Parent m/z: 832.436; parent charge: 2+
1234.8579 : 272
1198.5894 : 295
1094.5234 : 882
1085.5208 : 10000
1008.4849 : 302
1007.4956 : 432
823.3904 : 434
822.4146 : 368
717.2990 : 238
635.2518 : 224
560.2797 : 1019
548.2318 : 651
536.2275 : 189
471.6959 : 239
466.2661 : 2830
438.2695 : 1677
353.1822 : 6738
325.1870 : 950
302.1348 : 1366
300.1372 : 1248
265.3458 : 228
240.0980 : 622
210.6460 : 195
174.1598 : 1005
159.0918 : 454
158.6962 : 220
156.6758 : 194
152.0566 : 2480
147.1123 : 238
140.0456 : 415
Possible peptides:
#1 (pyro)-QQLIIPGNNAEEVQK (prob. 0.90)
Modifications: cyclisation to pyroglutamate on the N-terminus | Elemental formula: C72H118N20O25 | Monoisotopic mass: 1662.8577 Da | Explained intensity: 63% | Bond coverage: 5 of 14 | Protein: Acetyl-CoA carboxylase (pod-2, H2L0M0) | Location: 1300-1314 | Taxon: Caenorhabditis elegans | Neutral mass: 1662.857 Da | Stretches of unproven order: Q1-Q2, P6-Q14
Peak labels:
  147.1123 y1 +K
  1085.5208 y10
  240.0980 b2 +(pyro)-QQ
  353.1822 b3 +L
  466.2661 b4 +I
  325.1870 a3
  438.2695 a4

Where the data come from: The sample comes from Caenorhabditis elegans. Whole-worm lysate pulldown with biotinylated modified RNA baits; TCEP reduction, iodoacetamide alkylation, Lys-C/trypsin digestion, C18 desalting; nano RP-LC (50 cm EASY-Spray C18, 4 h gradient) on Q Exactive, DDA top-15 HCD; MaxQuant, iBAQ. Experimental condition: material: whole worm lysate, RNA bait pulldown; time: gravid adult; medium: NGM plates with E. coli HB101. Proteolysis was carried out with trypsin. Instrument of acquisition: Q Exactive. Fragment m/z values are singly charged equivalents where a charge could be assigned, and as recorded otherwise.